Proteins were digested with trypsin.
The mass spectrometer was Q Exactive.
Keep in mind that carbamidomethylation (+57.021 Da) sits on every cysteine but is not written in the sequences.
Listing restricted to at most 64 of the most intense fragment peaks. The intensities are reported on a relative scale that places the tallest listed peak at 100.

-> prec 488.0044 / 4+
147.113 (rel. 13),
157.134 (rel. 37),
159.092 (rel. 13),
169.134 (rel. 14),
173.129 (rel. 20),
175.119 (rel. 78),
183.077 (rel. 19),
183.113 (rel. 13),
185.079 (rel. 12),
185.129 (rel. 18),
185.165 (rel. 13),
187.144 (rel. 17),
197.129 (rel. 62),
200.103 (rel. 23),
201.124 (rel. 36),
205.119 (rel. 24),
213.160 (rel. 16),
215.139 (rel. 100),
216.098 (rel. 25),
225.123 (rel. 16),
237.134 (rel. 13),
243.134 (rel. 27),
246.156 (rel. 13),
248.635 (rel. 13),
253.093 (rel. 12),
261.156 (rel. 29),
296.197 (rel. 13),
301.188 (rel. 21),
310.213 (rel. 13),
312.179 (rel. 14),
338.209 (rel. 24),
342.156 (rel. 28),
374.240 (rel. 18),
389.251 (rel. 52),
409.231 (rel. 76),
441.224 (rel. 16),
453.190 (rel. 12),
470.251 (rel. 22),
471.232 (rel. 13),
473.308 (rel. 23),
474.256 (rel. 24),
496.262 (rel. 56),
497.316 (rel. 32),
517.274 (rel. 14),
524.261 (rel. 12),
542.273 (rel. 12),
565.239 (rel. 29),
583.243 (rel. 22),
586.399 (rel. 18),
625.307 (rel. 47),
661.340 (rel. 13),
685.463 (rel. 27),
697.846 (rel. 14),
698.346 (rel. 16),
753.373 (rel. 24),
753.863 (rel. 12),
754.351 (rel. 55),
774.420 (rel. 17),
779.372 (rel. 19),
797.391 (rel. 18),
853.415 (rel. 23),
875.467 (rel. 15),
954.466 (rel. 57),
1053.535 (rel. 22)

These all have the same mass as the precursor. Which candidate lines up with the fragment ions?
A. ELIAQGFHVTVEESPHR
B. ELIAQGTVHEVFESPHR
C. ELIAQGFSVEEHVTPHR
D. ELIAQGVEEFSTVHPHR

A.

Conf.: 99%
Annotated peaks: y1 +R at 175.119; y2 +H at 312.179; y3 +P at 409.231; y3(2+) at 205.119; y4 +S at 496.262; y4(2+) at 248.635; y5 +E at 625.307; y6 +E at 754.351; y7 +V at 853.415; y8 +T at 954.466; y9 +V at 1053.535; y12(2+) +GFH at 697.846; y14(2+) +AQ at 797.391; b2 +EL at 243.134; b2-18 at 225.123; b3-18 at 338.209; a2 at 215.139; internal-IA-28 at 157.134; internal-VT-28 at 173.129; internal-VT-18 at 183.113; internal-IA at 185.129; internal-AQ at 200.103; internal-VT at 201.124; internal-HV at 237.134; internal-GFH at 342.156; internal-GFHV at 441.224; y12(2+) 13C at 698.346
Another precursor seems to contribute: DHAGTTPVVLVINK, charge 3, m/z 488.61; its peaks: y1 at 147.113; b2 at 253.093; y2 at 261.156; y3 at 374.240; y4 at 473.308; y6 at 685.463; b8 at 779.372